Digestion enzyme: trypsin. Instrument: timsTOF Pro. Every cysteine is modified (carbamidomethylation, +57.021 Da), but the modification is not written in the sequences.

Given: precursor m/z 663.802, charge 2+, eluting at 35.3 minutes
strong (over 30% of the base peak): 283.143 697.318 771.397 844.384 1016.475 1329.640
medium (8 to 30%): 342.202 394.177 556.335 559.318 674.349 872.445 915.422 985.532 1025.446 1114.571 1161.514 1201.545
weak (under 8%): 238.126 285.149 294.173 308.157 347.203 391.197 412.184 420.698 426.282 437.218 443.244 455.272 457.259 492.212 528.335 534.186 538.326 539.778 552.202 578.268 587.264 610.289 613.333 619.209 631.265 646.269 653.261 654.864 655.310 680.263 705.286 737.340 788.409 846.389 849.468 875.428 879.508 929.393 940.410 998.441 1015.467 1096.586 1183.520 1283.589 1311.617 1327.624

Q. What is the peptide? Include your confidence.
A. FYTAFSNSDFK (confidence 99%)

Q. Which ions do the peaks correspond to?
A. 610.29 = y5 | 697.32 = y6 | 844.38 = y7 | 915.42 = y8 | 1016.48 = y9 | 412.18 = b3 | 391.20 = y3-H2O | 1161.51 = y10-H2O | 394.18 = b3-H2O | 283.14 = a2

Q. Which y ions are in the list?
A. y5, y6, y7, y8 and y9.

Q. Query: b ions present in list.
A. b3.

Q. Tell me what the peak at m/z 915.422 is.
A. m/z 915.422 is labelled y8, which refers to the last 8 residues (AFSNSDFK), charge 1+.

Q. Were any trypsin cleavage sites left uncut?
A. The peptide contains none.